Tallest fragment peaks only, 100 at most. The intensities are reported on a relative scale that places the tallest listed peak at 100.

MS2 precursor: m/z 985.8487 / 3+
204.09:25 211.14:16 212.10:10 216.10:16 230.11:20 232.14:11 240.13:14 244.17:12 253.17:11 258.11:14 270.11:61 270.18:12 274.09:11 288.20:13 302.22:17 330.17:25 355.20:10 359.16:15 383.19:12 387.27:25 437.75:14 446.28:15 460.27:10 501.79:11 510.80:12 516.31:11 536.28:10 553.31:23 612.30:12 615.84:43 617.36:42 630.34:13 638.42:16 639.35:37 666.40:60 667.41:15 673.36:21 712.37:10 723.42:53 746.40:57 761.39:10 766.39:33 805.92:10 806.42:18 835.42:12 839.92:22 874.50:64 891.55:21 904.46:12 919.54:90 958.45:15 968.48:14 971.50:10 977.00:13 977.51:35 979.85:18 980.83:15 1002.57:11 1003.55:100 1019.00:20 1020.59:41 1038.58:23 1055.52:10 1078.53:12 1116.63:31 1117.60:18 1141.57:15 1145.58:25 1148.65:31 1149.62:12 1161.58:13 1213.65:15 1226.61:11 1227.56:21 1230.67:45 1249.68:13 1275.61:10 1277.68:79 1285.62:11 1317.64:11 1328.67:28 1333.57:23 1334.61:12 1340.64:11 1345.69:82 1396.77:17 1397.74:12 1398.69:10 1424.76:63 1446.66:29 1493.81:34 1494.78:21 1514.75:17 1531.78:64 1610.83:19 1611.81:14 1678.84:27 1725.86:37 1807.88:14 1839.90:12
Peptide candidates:
1. (+26)-LREQIGPVTQEFWDNLEKETEVLR - 25%
2. anything else - 75%
Peak labels: y2 288.20, y3 387.27, y4 516.31, y5 617.36, y6 746.40, y7 874.50, y7^2+ 437.75, y8 1003.55, y9 1116.63, y10 1230.67, y10^2+ 615.84, y11 1345.69, y11^2+ 673.36, y12 1531.78, y12^2+ 766.39, y13 1678.84, y13^2+ 839.92, y14 1807.88, y15^2+ 968.48, y16^2+ 1019.00, y19^2+ 1145.58, b4 553.31, b5 666.40, b6 723.42, b8 919.54, b8^2+ 460.27, b9 1020.59, b9^2+ 510.80, b10 1148.65, b11 1277.68, b11^2+ 639.35, b12 1424.76, b13 1610.83, b13^2+ 805.92, b14 1725.86, b15 1839.90, b16^2+ 977.00, y10-NH3 1213.65, y11-NH3 1328.67, y12-NH3 1514.75, b4-NH3 536.28, b9-H2O 1002.57, b9-H2O^2+ 501.79, b11-H2O^2+ 630.34, b19-NH3^2+ 1161.58, p-H2O^3+ 979.85, int TQ-H2O 212.10, int TQ 230.11, int EQ 258.11, int TEV 330.17, int GPVT 355.20, int TQE 359.16, b13^2+ M+1 806.42

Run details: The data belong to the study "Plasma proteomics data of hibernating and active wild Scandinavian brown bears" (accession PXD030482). This sample is of Ursus arctos arctos origin. Plasma proteomics of wild subadult Scandinavian brown bears sampled during hibernation (winter) and in the active state (summer). Paired winter and summer samples from the same bears allow identification of proteins linked to hibernation physiology. Experimental condition: material: blood plasma (EDTA); extract: 50K MWCO filter permeate. Protein cleavage by trypsin. Acquired on Q Exactive HF with HCD.